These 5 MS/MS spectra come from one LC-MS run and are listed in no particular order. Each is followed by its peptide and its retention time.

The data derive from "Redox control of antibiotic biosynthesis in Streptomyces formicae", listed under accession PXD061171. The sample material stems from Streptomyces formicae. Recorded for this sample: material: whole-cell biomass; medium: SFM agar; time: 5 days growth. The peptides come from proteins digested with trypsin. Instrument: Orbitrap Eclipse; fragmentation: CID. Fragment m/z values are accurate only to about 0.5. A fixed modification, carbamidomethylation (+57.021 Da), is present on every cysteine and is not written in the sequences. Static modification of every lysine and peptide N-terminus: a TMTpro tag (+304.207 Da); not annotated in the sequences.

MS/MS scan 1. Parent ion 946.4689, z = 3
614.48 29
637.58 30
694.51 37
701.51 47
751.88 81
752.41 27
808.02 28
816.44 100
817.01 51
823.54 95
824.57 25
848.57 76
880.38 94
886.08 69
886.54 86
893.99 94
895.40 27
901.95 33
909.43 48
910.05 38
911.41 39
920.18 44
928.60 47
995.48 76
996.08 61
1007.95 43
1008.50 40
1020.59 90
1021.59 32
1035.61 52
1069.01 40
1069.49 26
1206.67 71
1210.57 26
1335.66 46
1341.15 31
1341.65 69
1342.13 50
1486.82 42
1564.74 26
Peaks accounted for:
- 614.48: y2+
- 701.51: y3+
- 848.57: y4+
- 1020.59: y6+
- 1206.67: y7+
- 1335.66: y8+
- 1564.74: y10+
- 901.95: y12++
- 1007.95: y14++
- 1210.57: y17++
- 823.54: b4+
- 1035.61: b6+
- 637.58: b8++
- 751.88: b10++
- 816.44: b11++
- 909.43: b12++
- 995.48: b14++
- 1069.01: b15++
- 694.51: b3+ or b9++
- 824.57: b4+ M+1
- 1021.59: y6+ M+1
Top hit: IYIEPDHTNDEWGDFSKY
Match confidence: very high, 99%
Eluted at 84.6 min

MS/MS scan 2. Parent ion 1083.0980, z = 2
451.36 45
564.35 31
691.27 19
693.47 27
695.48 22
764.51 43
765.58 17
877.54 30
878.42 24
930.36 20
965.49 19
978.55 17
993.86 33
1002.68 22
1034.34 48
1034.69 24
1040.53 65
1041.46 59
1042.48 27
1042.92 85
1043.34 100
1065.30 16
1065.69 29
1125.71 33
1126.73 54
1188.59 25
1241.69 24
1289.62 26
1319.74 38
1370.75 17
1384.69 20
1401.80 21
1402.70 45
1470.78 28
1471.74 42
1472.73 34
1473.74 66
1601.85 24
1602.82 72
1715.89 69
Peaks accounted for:
- 451.36: y1+
- 564.35: y2+
- 693.47: y3+
- 764.51: y4+
- 877.54: y5+
- 978.55: y6+
- 1125.71: y7+
- 1470.78: y10+
- 695.48: b3+
- 1040.53: b6+
- 1401.80: b9+
- 1601.85: b11+
- 1384.69: b9-NH3+
- 765.58: y4+ M+1
Top hit: GWFTEDFTLAELK
Match confidence: high, 90%
Eluted at 102.4 min

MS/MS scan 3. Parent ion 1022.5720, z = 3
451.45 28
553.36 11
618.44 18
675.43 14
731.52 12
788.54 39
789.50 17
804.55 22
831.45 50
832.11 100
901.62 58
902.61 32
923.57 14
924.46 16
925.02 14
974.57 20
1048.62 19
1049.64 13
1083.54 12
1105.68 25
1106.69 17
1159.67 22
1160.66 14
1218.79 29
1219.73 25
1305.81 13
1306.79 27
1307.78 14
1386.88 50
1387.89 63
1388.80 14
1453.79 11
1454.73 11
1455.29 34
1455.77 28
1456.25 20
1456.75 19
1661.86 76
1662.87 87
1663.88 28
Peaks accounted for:
- 451.45: y1+
- 675.43: y3+
- 804.55: y4+
- 974.57: y6+
- 1159.67: y9+
- 1306.79: y10+
- 1661.86: y13+
- 831.45: y13++
- 924.46: y15++
- 1083.54: y18++
- 618.44: b3+
- 731.52: b4+
- 788.54: b5+
- 901.62: b6+
- 1048.62: b7+
- 1105.68: b8+
- 553.36: b8++
- 1218.79: b9+
- 1305.81: b10+
- 1386.88: b11-H2O+
- 789.50: b5+ M+1
- 902.61: b6+ M+1
- 1049.64: b7+ M+1
- 1106.69: b8+ M+1
- 1160.66: y9+ M+1
- 1219.73: b9+ M+1
- 1307.78: y10+ M+1
- 1662.87: y13+ M+1
Top hit: LAELGLFGISVPEEFGGAGIESHK
Match confidence: high, 90%
Eluted at 104.2 min

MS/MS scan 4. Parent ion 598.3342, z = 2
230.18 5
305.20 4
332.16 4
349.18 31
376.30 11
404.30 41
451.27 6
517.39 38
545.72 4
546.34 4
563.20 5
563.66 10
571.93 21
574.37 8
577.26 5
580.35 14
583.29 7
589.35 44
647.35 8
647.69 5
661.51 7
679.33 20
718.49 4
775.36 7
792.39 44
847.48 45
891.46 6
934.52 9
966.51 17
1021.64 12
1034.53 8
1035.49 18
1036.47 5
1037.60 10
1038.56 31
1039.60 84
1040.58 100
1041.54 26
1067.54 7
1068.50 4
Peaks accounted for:
- 349.18: y3+
- 679.33: y7+
- 792.39: y8+
- 404.30: b1+
- 517.39: b2+
- 574.37: b3+
- 661.51: b4+
- 718.49: b5+
- 847.48: b6+
- 934.52: b7+
- 1021.64: b8+
- 332.16: y3-NH3+
- 775.36: y8-NH3+
- 376.30: a1+
- 546.34: a3+
- 589.35: precursor-H2O++
Top hit: VLGSGESSR
Match confidence: very high, 99%
Eluted at 46.3 min

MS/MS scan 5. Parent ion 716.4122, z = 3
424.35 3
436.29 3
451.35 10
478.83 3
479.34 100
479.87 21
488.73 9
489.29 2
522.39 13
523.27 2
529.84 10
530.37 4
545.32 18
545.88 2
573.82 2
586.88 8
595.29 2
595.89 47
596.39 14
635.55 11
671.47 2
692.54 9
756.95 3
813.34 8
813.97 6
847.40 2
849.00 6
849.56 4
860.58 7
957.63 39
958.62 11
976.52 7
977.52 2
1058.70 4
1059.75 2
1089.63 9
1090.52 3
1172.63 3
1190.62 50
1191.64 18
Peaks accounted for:
- 451.35: y1+
- 522.39: y2+
- 635.55: y3+
- 692.54: y4+
- 860.58: y6+
- 957.63: y7+
- 479.34: y7++
- 1058.70: y8+
- 529.84: y8++
- 847.40: b5+
- 976.52: b6+
- 488.73: b6++
- 1089.63: b7+
- 545.32: b7++
- 1190.62: b8+
- 595.89: b8++
- 756.95: b12++
- 849.00: b14++
- 1172.63: b8-H2O+
- 523.27: y2+ M+1
- 958.62: y7+ M+1
- 977.52: b6+ M+1
- 1059.75: y8+ M+1
- 1090.52: b7+ M+1
- 1191.64: b8+ M+1
Top hit: GDQELEITPPAGLAK
Match confidence: very high, 99%
Eluted at 76.3 min